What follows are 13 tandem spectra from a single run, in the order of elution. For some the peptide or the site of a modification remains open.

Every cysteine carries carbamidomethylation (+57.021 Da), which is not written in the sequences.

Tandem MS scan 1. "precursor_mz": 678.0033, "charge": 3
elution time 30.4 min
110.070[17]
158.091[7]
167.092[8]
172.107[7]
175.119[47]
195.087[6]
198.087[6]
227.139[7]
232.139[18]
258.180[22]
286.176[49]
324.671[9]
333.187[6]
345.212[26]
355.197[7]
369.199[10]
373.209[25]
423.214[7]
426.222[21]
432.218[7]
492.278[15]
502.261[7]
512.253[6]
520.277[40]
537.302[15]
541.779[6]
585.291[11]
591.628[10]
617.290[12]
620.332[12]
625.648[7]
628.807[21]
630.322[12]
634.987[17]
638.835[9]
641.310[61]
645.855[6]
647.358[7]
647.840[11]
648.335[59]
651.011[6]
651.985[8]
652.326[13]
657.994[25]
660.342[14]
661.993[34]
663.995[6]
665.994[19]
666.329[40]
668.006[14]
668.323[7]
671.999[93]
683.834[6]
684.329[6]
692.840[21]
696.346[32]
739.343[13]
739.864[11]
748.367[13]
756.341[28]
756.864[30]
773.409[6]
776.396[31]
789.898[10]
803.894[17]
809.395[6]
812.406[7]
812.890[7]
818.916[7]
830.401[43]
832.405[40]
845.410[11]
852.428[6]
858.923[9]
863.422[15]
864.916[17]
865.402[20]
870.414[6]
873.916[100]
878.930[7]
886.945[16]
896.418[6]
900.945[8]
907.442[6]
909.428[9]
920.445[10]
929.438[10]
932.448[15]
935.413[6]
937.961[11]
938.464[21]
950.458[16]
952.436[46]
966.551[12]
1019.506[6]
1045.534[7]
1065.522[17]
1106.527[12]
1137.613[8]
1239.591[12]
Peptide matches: no confident match
Measured neutral mass: 2030.988 Da

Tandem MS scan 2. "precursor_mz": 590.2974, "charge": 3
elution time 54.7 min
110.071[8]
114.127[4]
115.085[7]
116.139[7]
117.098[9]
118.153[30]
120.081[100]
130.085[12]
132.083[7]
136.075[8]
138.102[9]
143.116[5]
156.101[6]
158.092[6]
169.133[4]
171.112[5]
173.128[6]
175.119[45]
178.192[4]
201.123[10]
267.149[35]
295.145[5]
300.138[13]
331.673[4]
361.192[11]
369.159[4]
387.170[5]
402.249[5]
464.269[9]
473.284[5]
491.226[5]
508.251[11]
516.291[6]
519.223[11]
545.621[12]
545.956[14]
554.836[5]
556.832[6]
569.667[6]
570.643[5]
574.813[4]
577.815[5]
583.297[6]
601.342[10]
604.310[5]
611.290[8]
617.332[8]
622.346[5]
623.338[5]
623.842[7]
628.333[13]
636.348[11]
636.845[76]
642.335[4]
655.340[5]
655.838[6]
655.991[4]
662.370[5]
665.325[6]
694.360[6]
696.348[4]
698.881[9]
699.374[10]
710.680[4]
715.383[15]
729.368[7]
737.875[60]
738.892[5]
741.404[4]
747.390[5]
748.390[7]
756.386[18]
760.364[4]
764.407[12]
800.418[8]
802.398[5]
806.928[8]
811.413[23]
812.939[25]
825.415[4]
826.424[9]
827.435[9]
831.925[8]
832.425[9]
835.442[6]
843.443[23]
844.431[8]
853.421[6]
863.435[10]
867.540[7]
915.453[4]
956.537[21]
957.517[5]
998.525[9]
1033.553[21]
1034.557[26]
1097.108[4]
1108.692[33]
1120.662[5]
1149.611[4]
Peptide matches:
#1 FFSDCK(me2)IQNGAQGIR - highly likely, 90%
Calculated mass: 1767.8726 Da | Measured neutral mass: 1767.870 Da
Matched peaks: imm(F) 120.081; y11++ 636.845; y13++ 737.875; y1+ 175.119; a2+ 267.149; y8+ 843.443; y14++ 811.413; y9+ 956.537; y7+ 715.383; y11-NH3++ 628.333; int(SDCK(me2)) 519.223; y6+ 601.342; y8-NH3+ 826.424; y13-NH3++ 729.368; y1-NH3+ 158.092; y10++ 556.832; y12++ 694.360; int(GI) 171.112; y4+ 473.284; int(GI-CO) 143.116; y14-H2O++ 802.398; b2+ 295.145

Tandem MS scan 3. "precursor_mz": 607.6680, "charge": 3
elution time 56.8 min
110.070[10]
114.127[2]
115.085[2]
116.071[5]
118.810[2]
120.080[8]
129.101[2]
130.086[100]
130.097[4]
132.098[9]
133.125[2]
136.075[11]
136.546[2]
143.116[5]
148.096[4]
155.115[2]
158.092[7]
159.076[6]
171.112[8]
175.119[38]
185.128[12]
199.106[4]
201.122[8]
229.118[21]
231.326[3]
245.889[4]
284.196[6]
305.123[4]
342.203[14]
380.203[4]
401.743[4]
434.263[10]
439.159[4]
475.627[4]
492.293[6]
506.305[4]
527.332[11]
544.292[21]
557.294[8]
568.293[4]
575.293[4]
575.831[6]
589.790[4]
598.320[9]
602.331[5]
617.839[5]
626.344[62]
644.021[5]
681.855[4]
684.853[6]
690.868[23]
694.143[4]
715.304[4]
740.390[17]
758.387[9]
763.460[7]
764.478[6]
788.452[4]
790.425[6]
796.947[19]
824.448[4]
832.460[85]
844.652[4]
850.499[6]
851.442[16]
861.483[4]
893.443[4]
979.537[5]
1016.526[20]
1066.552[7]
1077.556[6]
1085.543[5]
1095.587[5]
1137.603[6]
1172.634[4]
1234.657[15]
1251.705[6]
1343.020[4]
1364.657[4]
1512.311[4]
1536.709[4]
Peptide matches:
#1 (me2)-EALVEPASESPRPALAR - highly likely, 90%
Calculated mass: 1819.9792 Da | Measured neutral mass: 1819.982 Da
Matched peaks: a1+ 130.086; y16++ 832.460; y12++ 626.344; y1+ 175.119; y13++ 690.868; b2+ 229.118; y15++ 796.947; y12-NH3+ 1234.657; b3+ 342.203; int(AL) 185.128; y5+ 527.332; y8++ 434.263; a2+ 201.122; y7-NH3+ 763.460; y1-NH3+ 158.092; y10-NH3+ 1066.552; int(ALV) 284.196; y11-NH3+ 1137.603; y8-NH3+ 850.499; int(AS) 159.076; y9-NH3+ 979.537; y12-NH3++ 617.839; y13-H2O++ 681.855

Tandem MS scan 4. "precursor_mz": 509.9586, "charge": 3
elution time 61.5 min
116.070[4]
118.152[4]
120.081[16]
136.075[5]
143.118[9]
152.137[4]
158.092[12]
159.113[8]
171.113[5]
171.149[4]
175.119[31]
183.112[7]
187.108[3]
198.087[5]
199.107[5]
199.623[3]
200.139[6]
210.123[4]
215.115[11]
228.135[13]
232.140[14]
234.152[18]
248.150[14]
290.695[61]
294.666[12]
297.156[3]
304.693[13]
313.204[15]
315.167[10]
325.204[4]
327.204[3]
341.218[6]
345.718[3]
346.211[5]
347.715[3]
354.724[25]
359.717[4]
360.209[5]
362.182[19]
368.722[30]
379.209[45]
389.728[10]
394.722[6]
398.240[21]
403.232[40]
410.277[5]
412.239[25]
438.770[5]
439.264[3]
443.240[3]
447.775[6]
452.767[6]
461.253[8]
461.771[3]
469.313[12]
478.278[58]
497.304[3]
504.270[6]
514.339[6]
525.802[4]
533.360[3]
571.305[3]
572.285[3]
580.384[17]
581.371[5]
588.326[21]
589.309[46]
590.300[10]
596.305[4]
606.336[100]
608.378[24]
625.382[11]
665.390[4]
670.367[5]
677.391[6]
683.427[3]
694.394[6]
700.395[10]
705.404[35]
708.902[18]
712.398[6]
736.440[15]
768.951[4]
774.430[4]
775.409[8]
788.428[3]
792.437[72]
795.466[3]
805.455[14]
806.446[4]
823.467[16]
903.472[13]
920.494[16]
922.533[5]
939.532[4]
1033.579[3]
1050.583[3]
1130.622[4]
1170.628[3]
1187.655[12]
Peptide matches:
#1 PSK(me2)GPLQSVQVFGR - highly likely, 85%
#2 other - less likely, 15%
Calculated mass: 1526.8569 Da | Measured neutral mass: 1526.854 Da
Matched peaks: y5+ 606.336; y7+ 792.437; y4+ 478.278; y5-NH3+ 589.309; y3+ 379.209; b8-H2O++ 403.232; y6+ 705.404; y1+ 175.119; b7++ 368.722; b8++ 412.239; b6+ 608.378; b4+ 398.240; y3-NH3+ 362.182; a6+ 580.384; y8+ 920.494; b8+ 823.467; imm(F) 120.081; b7+ 736.440; b5++ 248.150; y2+ 232.140; b8-H2O+ 805.455; y8-NH3+ 903.472; b6++ 304.693; int(VQ) 228.135; y1-NH3+ 158.092; y11+ 1187.655; y2-NH3+ 215.115; int(QSV) 315.167; int(SV-CO) 159.113; y4-NH3+ 461.253; y7-NH3+ 775.409; b3+ 341.218; int(VQ-CO) 200.139; b9-H2O++ 452.767; b7-NH3++ 360.209; b9+ 922.533; b3++ 171.113; b8-NH3+ 806.446; y10+ 1130.622; b7-H2O++ 359.717; b10++ 525.802; y7-H2O+ 774.430; b4++ 199.623; b10+ 1050.583; int(SV) 187.108; b9++ 461.771; y11-NH3+ 1170.628; int(QSV-H2O) 297.156; y9+ 1033.579; int(VQV) 327.204

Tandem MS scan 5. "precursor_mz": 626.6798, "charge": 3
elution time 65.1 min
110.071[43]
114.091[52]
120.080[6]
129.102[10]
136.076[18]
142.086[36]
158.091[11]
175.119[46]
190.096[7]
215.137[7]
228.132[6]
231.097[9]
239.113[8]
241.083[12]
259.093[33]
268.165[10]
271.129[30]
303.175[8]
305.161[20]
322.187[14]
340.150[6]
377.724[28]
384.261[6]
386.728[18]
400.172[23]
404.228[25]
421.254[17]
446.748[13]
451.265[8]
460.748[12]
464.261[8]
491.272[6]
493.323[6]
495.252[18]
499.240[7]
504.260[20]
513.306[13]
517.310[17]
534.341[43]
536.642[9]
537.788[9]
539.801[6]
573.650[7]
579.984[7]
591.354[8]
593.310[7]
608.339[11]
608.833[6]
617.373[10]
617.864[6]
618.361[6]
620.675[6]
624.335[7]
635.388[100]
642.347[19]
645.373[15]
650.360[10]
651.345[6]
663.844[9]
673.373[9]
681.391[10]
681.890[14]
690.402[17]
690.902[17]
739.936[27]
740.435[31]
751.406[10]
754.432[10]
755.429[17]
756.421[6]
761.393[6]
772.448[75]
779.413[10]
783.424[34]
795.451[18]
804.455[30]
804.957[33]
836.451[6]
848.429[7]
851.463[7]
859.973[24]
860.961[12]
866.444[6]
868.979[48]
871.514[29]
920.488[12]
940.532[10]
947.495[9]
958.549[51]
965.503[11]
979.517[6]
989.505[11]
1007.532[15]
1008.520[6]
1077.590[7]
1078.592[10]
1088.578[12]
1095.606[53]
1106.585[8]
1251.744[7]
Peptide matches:
#1 VEEVQK(but)HSVHTLVFR - more likely than not, 70%
#2 other - less likely, 30%
Measured neutral mass: 1877.018 Da
Matched peaks: y5+ 635.388; y6+ 772.448; y9+ 1095.606; y8+ 958.549; y1+ 175.119; y4+ 534.341; imm(H) 110.071; b6+ 783.424; int(EE) 259.093; y7+ 871.514; y6-H2O++ 377.724; y3-NH3+ 404.228; y2-NH3+ 305.161; b8++ 504.260; y6++ 386.728; b8-H2O++ 495.252; y4-NH3+ 517.310; y3+ 421.254; a6+ 755.429; y2+ 322.187; int(EE-H2O) 241.083; b7+ 920.488; b9-H2O+ 1088.578; b7++ 460.748; y1-NH3+ 158.091; b8-H2O+ 989.505; y5-H2O+ 617.373; y8-H2O+ 940.532; y6-H2O+ 754.432; a9+ 1078.592; int(EE-CO) 231.097; b11-H2O++ 663.844; b9+ 1106.585; int(HT) 239.113; int(QK(but)H) 464.261; int(VHTL) 451.265; y9-H2O+ 1077.590; int(TL) 215.137; imm(F) 120.080; y5-NH3+ 618.361; precursor-H2O+++ 620.675; b3-H2O+ 340.150

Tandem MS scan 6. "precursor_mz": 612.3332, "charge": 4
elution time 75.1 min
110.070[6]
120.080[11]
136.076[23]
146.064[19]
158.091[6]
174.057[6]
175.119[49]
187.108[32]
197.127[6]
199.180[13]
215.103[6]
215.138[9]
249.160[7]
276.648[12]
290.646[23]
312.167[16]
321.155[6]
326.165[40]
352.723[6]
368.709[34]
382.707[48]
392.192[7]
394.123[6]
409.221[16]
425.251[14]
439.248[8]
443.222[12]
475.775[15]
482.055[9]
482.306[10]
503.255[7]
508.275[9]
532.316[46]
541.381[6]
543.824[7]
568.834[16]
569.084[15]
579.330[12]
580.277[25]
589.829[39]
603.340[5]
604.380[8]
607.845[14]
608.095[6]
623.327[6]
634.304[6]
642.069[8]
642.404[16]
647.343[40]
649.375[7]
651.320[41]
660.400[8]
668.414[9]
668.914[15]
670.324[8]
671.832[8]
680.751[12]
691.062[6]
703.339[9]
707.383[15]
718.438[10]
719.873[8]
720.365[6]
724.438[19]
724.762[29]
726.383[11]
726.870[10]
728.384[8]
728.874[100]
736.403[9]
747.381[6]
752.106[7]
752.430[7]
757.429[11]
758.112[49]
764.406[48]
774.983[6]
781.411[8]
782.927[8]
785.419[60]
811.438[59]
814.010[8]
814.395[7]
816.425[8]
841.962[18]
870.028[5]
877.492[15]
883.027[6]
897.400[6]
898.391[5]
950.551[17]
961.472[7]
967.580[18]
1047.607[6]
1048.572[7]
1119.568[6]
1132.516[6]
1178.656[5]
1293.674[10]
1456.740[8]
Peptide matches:
#1 DNGK(me2)HALIIYDDLSK(me2)QAVAYR - highly likely, 85%
#2 other - less likely, 15%
Calculated mass: 2445.3016 Da | Measured neutral mass: 2445.304 Da
Matched peaks: y12++ 728.874; y13++ 785.419; y1+ 175.119; b7+ 764.406; b7++ 382.707; y9++ 532.316; b6+ 651.320; y11++ 647.343; b6++ 326.165; y10++ 589.829; b5+ 580.277; b5++ 290.646; imm(Y) 136.076; y14++ 841.962; y8+ 950.551; y3+ 409.221; y6+ 707.383; b8+ 877.492; y8++ 475.775; b4+ 443.222; y5+ 579.330; y11+ 1293.674; b8++ 439.248; y12-H2O++ 719.873; y12+ 1456.740; y3-NH3+ 392.192; int(YDD) 394.123; y1-NH3+ 158.091; y12-NH3++ 720.365; y2-NH3+ 321.155; b7-NH3+ 747.381; imm(H) 110.070; a6+ 623.327; y10+ 1178.656

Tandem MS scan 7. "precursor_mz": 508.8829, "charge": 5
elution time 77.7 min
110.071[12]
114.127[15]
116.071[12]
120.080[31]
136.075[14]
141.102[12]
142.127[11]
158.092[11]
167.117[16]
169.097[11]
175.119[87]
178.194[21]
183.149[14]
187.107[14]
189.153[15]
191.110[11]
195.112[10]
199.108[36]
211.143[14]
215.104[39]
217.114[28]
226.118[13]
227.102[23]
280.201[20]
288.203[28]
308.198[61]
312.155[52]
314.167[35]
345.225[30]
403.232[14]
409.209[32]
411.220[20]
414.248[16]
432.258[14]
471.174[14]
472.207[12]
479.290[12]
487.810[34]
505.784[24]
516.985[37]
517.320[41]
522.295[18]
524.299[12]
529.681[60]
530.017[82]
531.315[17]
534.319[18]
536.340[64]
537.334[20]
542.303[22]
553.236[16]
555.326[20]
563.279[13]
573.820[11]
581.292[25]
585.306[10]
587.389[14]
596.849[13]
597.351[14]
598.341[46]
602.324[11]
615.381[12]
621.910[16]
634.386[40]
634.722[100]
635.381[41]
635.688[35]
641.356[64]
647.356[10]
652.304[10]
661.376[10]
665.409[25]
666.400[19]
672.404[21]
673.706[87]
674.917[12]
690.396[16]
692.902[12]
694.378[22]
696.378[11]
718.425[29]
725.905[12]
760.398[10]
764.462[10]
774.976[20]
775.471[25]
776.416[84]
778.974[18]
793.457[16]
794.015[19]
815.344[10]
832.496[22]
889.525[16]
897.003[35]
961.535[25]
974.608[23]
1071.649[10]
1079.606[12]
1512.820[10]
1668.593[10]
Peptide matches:
#1 (me2)-GEPPLPEEDLSK(me2)LFK(me2)PHQAPAR - highly likely, 90%
Calculated mass: 2539.3799 Da | Measured neutral mass: 2539.378 Da
Matched peaks: y1+ 175.119; y17+++ 673.706; y7+ 776.416; y16+++ 641.356; int(PPL) 308.198; b3+ 312.155; y15+++ 598.341; y13+++ iso1 517.320; b2+ 215.104; y13+++ 516.985; y15++ 897.003; b4+ 409.209; imm(F) 120.080; y12++ 718.425; y13++ iso1 775.471; y16++ 961.535; y14++ 832.496; y5+ 542.303; y14+++ 555.326; y13++ 774.976; y11-NH3++ 666.400; b5+ 522.295; y4+ 414.248; y10++ iso1 597.351; int(PEED) 471.174; a2+ 187.107; y10++ 596.849; y12+++ 479.290; imm(H) 110.071; y11++ 674.917; y9+ 1079.606; y1-NH3+ 158.092

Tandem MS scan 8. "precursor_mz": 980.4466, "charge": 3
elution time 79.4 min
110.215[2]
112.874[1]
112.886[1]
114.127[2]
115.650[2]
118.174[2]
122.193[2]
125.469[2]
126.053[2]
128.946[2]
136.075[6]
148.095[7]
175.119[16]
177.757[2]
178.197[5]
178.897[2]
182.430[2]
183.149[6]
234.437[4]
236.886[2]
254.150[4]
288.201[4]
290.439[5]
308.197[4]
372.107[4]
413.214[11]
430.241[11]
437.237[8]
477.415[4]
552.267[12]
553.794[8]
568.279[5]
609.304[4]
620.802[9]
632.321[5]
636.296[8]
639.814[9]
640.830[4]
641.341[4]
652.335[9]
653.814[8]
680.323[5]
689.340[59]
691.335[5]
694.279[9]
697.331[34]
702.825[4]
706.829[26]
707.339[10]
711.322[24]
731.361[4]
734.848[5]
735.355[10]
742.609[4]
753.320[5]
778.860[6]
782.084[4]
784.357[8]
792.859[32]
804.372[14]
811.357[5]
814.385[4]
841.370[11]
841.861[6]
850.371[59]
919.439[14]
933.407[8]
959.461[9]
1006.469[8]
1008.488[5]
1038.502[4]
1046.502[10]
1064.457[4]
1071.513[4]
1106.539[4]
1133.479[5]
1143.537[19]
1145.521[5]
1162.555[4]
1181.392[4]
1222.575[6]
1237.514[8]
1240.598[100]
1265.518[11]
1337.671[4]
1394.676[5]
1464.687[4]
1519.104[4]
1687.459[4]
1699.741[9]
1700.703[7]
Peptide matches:
#1 DGDSYRSPWSNK(me2)YDPPLEDGAMPSAR - highly likely, 90%
Calculated mass: 2938.3192 Da | Measured neutral mass: 2938.318 Da
Matched peaks: y12+ 1240.598; b14++ 850.371; y7+ 689.340; b13++ 792.859; b12++ 711.322; y11+ 1143.537; y1+ 175.119; y8+ 804.372; int(PPLED) 552.267; y4-NH3+ 413.214; b11+ 1265.518; y4+ 430.241; b14-H2O++ 841.370; y10+ 1046.502; y12++ 620.802; b14+ 1699.741; b6+ 694.279; int(PPLE) 437.237; y9+ 933.407; y12-H2O+ 1222.575; b14-NH3++ 841.861; imm(Y) 136.075; y6+ 632.321; y19-NH3++ 1071.513; int(PPL) 308.197; int(PWSNK(me2)) 641.341

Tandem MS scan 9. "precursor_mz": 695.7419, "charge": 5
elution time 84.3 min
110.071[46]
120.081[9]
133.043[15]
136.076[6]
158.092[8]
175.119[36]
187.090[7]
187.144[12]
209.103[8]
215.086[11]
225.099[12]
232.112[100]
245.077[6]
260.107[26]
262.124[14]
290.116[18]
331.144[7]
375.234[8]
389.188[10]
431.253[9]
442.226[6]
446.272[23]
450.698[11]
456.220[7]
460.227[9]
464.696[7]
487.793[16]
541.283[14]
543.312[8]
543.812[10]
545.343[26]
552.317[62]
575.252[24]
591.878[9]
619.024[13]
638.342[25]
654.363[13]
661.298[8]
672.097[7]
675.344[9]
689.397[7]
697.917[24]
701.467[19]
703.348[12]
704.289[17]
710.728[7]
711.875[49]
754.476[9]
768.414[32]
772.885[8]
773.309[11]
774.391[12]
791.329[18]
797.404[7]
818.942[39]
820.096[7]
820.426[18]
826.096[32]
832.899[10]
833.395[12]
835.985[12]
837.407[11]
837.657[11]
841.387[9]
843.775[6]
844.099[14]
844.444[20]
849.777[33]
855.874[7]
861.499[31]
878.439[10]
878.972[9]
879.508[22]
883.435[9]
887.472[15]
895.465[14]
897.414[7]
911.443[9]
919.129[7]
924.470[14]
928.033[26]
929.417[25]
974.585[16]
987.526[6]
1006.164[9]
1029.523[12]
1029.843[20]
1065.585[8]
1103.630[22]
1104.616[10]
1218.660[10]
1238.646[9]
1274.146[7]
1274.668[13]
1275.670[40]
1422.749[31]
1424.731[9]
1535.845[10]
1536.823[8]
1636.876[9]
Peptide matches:
#1 (me2)-TCVADESHAGCEK(me2)SLHTLFGDELCK(me2)VASLR - highly likely, 90%
Calculated mass: 3473.6741 Da | Measured neutral mass: 3473.673 Da
Matched peaks: int(CV-CO) 232.112; y9++ 552.317; y12++ 711.875; imm(H) 110.071; y11+ 1275.670; y14++ 818.942; y1+ 175.119; y22+++ 849.777; y21+++ 826.096; y13++ 768.414; y7+ 861.499; y12+ 1422.749; y5+ 545.343; int(CV) 260.107; y11++ 638.342; b5+ 575.252; y4+ 446.272; y9+ 1103.630; y6+ 701.467; b2+ 290.116; b7+ 791.329; b6+ 704.289; y8+ 974.585; y8++ 487.793; y15++ 887.472; imm(C(cam)) 133.043; y24+++ 924.470; a2+ 262.124; y23+++ 895.465; int(SH) 225.099; y27+++ 1029.523; y12-NH3++ 703.348; b7-H2O+ 773.309; y10+ 1218.660; y13+ 1535.845; b3+ 389.188; y9-NH3++ 543.812; y21++ 1238.646; y14+ 1636.876; b4+ 460.227; imm(F) 120.081; y15-NH3++ 878.972; y7++ 431.253; y18++ 1065.585; y1-NH3+ 158.092; y9-H2O++ 543.312; y3+ 375.234; int(HA) 209.103; b8++ 464.696; int(CVA) 331.144; y22++ 1274.146; y18+++ 710.728; int(DE) 245.077; y17++ 987.526

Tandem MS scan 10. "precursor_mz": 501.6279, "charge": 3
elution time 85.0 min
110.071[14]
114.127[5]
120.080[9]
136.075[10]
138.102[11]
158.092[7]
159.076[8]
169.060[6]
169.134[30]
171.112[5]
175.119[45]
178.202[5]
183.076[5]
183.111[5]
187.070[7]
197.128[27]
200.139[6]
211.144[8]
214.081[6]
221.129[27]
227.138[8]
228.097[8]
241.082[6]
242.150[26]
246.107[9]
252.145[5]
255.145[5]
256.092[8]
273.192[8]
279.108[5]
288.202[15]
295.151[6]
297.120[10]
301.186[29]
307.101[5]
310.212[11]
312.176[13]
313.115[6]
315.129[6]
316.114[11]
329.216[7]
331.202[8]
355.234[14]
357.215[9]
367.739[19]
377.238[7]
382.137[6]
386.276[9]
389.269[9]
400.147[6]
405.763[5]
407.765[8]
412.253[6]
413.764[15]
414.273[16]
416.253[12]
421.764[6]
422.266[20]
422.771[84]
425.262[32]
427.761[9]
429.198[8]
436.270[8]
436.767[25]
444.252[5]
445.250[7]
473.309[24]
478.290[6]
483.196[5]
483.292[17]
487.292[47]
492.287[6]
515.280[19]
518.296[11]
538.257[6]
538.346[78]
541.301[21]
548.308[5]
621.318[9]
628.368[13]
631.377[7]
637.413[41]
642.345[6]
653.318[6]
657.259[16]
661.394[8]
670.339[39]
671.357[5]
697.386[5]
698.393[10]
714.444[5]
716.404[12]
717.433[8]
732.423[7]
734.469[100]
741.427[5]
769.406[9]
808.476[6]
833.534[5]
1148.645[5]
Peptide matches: no peptide assigned
Measured neutral mass: 1501.862 Da

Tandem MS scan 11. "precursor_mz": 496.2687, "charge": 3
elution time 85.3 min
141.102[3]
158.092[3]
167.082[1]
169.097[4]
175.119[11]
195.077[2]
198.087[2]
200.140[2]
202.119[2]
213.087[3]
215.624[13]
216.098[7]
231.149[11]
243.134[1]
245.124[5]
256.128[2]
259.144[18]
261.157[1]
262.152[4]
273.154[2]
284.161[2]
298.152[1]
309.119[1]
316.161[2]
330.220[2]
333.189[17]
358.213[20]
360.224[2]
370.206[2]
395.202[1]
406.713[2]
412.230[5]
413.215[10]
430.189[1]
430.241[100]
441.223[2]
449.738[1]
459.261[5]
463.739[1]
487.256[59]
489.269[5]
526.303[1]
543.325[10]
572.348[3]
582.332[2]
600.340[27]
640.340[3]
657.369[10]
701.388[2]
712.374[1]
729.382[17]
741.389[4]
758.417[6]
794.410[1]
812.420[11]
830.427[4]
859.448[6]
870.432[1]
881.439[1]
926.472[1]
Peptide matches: not identified
Measured neutral mass: 1485.784 Da

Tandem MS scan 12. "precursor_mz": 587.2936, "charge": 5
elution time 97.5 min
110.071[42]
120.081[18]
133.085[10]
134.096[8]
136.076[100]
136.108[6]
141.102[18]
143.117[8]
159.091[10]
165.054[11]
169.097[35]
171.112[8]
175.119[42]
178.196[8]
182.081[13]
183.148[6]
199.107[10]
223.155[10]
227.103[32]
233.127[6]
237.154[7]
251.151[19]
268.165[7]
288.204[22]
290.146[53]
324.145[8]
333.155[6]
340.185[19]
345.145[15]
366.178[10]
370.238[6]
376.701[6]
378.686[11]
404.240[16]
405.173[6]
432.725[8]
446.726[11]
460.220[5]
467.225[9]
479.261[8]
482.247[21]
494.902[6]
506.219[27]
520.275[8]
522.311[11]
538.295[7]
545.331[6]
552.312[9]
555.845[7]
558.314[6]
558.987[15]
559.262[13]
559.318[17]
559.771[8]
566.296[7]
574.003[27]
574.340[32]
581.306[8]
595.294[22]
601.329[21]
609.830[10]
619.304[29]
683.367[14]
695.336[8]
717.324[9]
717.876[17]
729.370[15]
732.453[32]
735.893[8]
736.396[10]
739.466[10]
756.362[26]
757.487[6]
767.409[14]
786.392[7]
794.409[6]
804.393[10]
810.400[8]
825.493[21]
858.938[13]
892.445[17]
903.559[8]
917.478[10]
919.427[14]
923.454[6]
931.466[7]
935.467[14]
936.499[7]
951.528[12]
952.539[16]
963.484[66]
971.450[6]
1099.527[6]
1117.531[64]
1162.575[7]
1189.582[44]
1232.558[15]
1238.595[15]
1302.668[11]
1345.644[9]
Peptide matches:
#1 (me2)-APAVGQFWHVTDLHLDPTYHITDDR - highly likely, 90%
Calculated mass: 2931.4304 Da | Measured neutral mass: 2931.432 Da
Matched peaks: imm(Y) 136.076; y9+ 1117.531; y2+ 290.146; imm(H) 110.071; y1+ 175.119; y5+ 619.304; y4+ 506.219; y6+ 756.362; imm(F) 120.081; y10+ 1232.558; y7+ 919.427; y9++ 559.262; y6++ 378.686; int(DLH) 366.178; imm(W) 159.091; y11+ 1345.644; int(TDLH) 467.225; b6+ 552.312; int(DLHL) 479.261; b3+ 268.165; y12+++ 494.902; y9-H2O+ 1099.527; int(GQF) 333.155; b14++ 794.409; y3+ 405.173; y7++ 460.220

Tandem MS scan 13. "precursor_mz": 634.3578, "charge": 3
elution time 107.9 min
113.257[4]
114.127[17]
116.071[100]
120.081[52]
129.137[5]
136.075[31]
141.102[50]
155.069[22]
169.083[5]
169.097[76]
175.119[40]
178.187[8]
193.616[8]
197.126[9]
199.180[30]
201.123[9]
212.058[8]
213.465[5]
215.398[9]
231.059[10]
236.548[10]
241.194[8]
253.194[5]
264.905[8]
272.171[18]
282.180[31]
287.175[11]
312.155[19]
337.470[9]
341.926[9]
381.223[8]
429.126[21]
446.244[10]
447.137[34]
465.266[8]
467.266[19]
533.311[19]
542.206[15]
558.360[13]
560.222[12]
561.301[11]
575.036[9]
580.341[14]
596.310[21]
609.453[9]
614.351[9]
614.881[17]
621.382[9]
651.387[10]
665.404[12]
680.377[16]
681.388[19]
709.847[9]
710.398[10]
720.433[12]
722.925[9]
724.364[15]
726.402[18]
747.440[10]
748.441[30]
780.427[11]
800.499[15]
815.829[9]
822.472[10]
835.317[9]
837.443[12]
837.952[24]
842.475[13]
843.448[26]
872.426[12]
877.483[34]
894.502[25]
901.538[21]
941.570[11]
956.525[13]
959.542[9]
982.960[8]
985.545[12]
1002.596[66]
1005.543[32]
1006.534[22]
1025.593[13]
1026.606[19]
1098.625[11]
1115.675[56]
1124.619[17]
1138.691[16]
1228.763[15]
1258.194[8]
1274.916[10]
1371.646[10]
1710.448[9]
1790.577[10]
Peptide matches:
#1 ILDDDTIITTLENLK(me2)R - more likely than not, 80%
#2 other - less likely, 20%
Measured neutral mass: 1900.052 Da
Matched peaks: y8+ 1002.596; y9+ 1115.675; y1+ 175.119; int(DDDT) 447.137; a2+ 199.180; y15++ 894.502; y14++ 837.952; y7+ 901.538; y10++ 614.881; y6+ 800.499; y10+ 1228.763; y11++ 665.404; y13++ 780.427; y12++ 722.925

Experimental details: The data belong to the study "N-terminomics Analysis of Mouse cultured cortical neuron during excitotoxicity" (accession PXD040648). Sampled organism(s): Mus musculus. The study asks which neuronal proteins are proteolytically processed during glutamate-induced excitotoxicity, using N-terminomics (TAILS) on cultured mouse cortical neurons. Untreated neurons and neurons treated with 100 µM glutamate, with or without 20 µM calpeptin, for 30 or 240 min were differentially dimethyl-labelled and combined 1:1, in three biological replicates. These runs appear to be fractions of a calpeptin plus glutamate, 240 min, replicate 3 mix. Conditions of this sample: strain: C57BL/6; material: primary cortical neurons (embryonic, 7 days in vitro); medium: neurobasal medium with B27; extract: N-terminal peptide enrichment (TAILS); fraction: fraction 2. Proteins were proteolysed with trypsin. The measurements used LTQ Orbitrap as the mass spectrometer and HCD for fragmentation.